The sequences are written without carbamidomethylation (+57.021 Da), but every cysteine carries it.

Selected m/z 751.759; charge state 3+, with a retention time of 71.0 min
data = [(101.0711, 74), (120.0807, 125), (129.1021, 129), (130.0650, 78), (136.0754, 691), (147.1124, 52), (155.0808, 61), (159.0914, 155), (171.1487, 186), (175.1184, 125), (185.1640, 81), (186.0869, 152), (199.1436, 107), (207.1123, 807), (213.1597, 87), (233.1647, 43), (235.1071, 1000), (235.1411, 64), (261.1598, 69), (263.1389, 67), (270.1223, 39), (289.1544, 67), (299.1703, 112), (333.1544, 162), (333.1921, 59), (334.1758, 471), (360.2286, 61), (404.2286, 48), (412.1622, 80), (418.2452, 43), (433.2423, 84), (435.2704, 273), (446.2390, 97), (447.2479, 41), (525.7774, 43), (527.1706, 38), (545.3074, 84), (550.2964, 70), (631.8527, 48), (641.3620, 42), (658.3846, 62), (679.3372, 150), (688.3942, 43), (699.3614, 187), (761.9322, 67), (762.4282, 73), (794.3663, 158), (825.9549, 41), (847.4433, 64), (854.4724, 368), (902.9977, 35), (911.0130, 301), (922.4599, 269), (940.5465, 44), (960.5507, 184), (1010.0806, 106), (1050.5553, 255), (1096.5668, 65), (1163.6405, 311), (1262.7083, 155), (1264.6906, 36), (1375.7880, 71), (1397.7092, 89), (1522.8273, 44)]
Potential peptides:
* AYVVLGQFLVLKKDEDLFR - 99%
PTMs: none
Calculated mass: 2252.2569 Da
Cleavages seen: 16 of 18
Protein: Barrier-to-autointegration factor (BANF1, O75531)
Taxon: Homo sapiens
Assigned peaks: [(101.0711, "Q immonium"), (120.0807, "F immonium"), (136.0754, "Y immonium"), (171.1487, "internal-VV-CO"), (175.1184, "y(1)"), (185.1640, "internal-VL-CO"), (186.0869, "internal-GQ"), (199.1436, "internal-VV"), (207.1123, "a(2)"), (213.1597, "internal-VL"), (233.1647, "internal-FL-CO"), (235.1071, "b(2)"), (235.1411, "internal-YV-CO"), (261.1598, "internal-FL"), (263.1389, "internal-YV"), (299.1703, "internal-LGQ"), (333.1544, "internal-GQF"), (334.1758, "b(3)"), (360.2286, "internal-FLV"), (418.2452, "y(3)-NH3"), (433.2423, "b(4)"), (435.2704, "y(3)"), (446.2390, "internal-LGQF"), (525.7774, "y(8)++"), (550.2964, "y(4)"), (631.8527, "y(10)++"), (679.3372, "y(5)"), (688.3942, "y(11)++"), (761.9322, "y(12)++"), (762.4282, "y(12)++ isotope"), (794.3663, "y(6)"), (825.9549, "y(13)++"), (854.4724, "y(14)++"), (911.0130, "y(15)++"), (922.4599, "y(7)"), (960.5507, "y(16)++"), (1010.0806, "y(17)++"), (1050.5553, "y(8)"), (1163.6405, "y(9)"), (1262.7083, "y(10)"), (1375.7880, "y(11)")]

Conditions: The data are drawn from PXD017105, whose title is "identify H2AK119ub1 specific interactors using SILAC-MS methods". The specimen is from Homo sapiens. Conditions of this sample: strain: HEK293T; material: nuclear extract pull-down; extract: mononucleosome pull-down, in-gel digest; bait: H2AK119ub1 mononucleosome and unmodified H2A mononucleosome mixed. The sample was digested using trypsin. Spectra were acquired by HCD fragmentation; the instrument was Q Exactive.